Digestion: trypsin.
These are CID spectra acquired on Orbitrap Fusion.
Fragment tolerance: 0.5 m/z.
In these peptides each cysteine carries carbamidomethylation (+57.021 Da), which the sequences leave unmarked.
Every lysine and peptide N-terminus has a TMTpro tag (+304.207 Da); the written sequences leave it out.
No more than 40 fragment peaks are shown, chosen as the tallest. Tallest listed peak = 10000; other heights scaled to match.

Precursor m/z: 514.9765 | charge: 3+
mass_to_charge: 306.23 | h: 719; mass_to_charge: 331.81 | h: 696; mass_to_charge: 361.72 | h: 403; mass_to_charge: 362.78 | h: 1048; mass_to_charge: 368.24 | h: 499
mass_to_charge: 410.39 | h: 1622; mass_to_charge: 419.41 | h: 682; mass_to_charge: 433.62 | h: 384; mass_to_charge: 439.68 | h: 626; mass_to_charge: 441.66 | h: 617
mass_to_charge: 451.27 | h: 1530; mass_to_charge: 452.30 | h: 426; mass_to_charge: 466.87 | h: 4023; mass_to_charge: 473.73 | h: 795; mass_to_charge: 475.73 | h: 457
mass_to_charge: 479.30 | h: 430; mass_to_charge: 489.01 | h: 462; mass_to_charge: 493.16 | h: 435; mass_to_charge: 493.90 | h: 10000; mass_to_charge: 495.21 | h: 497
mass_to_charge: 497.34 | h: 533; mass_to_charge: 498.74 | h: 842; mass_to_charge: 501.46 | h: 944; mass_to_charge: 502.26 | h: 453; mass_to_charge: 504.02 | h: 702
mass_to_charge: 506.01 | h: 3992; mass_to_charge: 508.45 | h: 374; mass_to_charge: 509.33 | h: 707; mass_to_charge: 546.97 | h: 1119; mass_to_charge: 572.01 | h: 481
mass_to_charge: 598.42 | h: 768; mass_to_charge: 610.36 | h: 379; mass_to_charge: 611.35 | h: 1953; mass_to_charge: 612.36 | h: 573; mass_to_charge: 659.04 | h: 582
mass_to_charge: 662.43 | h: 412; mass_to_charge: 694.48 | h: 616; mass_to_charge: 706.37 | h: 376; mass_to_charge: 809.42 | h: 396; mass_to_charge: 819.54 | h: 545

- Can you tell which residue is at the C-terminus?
  K, that is, lysine.

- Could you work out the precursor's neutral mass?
  Multiplying (m/z − 1.00728) by 3 gives a neutral mass of 1541.908 Da.

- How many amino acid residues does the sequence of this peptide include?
  8 residues.

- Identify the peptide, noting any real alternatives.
  SNTVLICK
Confidence: 98%

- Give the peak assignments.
  451.27 is y1, 611.35 is y2, 362.78 is y3++, 419.41 is y4++, 506.01 is b2, 819.54 is b5, 410.39 is b5++, 466.87 is b6++, 546.97 is b7++, 452.30 is y1 M+1, 612.36 is y2 M+1